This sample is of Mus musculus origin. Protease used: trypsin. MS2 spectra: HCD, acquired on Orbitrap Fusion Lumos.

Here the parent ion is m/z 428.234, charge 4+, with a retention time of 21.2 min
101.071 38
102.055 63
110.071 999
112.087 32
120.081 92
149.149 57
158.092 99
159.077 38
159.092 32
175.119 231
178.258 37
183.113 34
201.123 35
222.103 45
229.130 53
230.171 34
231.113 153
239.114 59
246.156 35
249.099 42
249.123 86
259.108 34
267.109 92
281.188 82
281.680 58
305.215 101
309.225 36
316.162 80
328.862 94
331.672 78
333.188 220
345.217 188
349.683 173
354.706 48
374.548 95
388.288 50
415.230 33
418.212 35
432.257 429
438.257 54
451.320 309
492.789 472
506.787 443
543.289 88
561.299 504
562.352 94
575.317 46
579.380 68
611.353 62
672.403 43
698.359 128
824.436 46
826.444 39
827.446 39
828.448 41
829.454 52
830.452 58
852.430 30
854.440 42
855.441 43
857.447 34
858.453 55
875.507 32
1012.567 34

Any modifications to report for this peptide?
Yes - a TMTpro tag on the N-terminus.

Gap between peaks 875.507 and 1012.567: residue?
The gap equals 137.060 and corresponds to histidine (H), which has a residue mass of 137.059.

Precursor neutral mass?
The m/z less the proton mass (1.00728), all multiplied by 4, is 1708.907 Da.

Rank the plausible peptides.
(tmtpro)-LRDWHHEVSAR (0.99)

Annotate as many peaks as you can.
175.119 = y1+ | 246.156 = y2+ | 333.188 = y3+ | 432.257 = y4+ | 561.299 = y5+ | 698.359 = y6+ | 349.683 = y6++ | 418.212 = y7++ | 345.217 = b3++ | 875.507 = b4+ | 438.257 = b4++ | 1012.567 = b5+ | 506.787 = b5++ | 575.317 = b6++ | 158.092 = y1-NH3+ | 229.130 = y2-NH3+ | 316.162 = y3-NH3+ | 415.230 = y4-NH3+ | 543.289 = y5-H2O+ | 672.403 = b3-NH3+ | 159.077 = int(SA) | 239.114 = int(HE-CO) | 249.099 = int(HE-H2O) | 267.109 = int(HE) | 102.055 = immonium E | 110.071 = immonium H | 112.087 = immonium R-NH3 | 159.092 = immonium W | 305.215 = whole tag